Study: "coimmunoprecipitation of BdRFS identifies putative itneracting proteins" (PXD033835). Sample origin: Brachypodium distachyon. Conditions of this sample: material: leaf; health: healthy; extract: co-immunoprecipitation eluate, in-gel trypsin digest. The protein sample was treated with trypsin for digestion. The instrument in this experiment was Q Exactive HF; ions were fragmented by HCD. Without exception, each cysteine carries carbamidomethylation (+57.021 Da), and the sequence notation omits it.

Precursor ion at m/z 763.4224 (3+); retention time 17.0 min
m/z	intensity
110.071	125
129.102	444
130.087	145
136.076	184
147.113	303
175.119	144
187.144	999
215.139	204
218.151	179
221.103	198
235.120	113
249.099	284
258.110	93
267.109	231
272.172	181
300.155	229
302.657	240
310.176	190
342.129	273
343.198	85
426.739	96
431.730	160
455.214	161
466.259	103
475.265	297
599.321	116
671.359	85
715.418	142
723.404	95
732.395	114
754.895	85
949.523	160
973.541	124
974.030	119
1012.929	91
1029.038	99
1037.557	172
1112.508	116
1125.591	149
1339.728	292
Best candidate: TIQEQLLLERDPHGNVQVAK
ID confidence: 90%
Next best: nothing close
Mods: none | Chemical formula: C99H166N30O32 | Calculated mass: 2287.2284 Da | Error: +7.4 ppm | Intensity explained: 52% | Bond coverage: 6 of 19 | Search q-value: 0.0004 | Organism: Brachypodium distachyon | Precursor neutral mass: 2287.245 Da | Order taken from the database: T1-I2, E4-D11, H13-V18
What each peak is: 110.071 (imm. H), 129.102 (y1-H2O), 130.087 (y1-NH3), 147.113 (y1), 187.144 (a2), 215.139 (b2), 218.151 (y2), 235.120 (internal PH), 258.110 (internal QE), 343.198 (b3), 426.739 (y8(2+)), 455.214 (b4-NH3), 475.265 (y9(2+)), 949.523 (y9), 1029.038 (y18-NH3(2+)), 1037.557 (y18(2+)), 1339.728 (b11)